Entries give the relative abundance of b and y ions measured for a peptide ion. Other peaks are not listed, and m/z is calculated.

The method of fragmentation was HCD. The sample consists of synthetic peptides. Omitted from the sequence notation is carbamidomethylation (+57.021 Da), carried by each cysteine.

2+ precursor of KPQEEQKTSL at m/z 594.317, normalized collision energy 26
219.134 21 y2
226.155 29 b2
320.182 27 y3
448.277 16 y4
485.254 53 b8^2+
528.770 75 b9^2+
530.269 41 y9^2+
740.357 23 b6
868.452 100 b7
962.479 28 y8
1059.532 53 y9

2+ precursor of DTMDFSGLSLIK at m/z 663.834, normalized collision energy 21
147.113 24 y1
217.082 49 b2
260.197 12 y2
348.122 10 b3
373.281 8 y3
432.763 1 y8^2+
460.313 25 y4
463.149 40 b4
555.797 57 y10^2+
573.397 6 y5
606.321 6 y11^2+
610.218 22 b5
630.419 41 y6
697.250 12 b6
717.451 84 y7
754.271 2 b7
864.519 65 y8
867.355 9 b8
954.387 3 b9
979.546 100 y9
1067.471 3 b10
1110.586 53 y10
1180.555 9 b11

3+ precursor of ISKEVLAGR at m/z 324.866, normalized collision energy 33
152.092 2 y3^2+
175.119 32 y1
201.123 7 b2
208.634 2 y4^2+
232.140 24 y2
303.178 100 y3
329.218 6 b3
386.737 5 y7^2+
416.262 59 y4
430.253 3 y8^2+
458.261 13 b4
515.330 46 y5
557.329 7 b5
644.373 89 y6

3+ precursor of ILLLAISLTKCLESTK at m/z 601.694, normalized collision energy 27
227.175 22 b2
335.193 1 y3
340.259 5 b3
583.808 5 y10^2+
640.350 8 y11^2+
675.869 23 y12^2+
732.411 32 y13^2+
737.350 2 y6
788.953 100 y14^2+
845.495 24 y15^2+
865.445 1 y7
966.492 3 y8
1079.577 1 y9
1166.609 5 y10

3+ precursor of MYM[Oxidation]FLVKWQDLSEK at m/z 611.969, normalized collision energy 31
147.113 42 y1
276.155 14 y2
295.111 66 b2
363.187 32 y3
442.146 30 b3
453.222 10 y7^2+
476.271 45 y4
517.269 35 y8^2+
566.803 41 y9^2+
589.215 6 b4
591.298 80 y5
623.346 27 y10^2+
696.880 93 y11^2+
719.357 34 y6
770.397 100 y12^2+
851.929 66 y13^2+
905.436 81 y7
1033.531 41 y8
1132.600 31 y9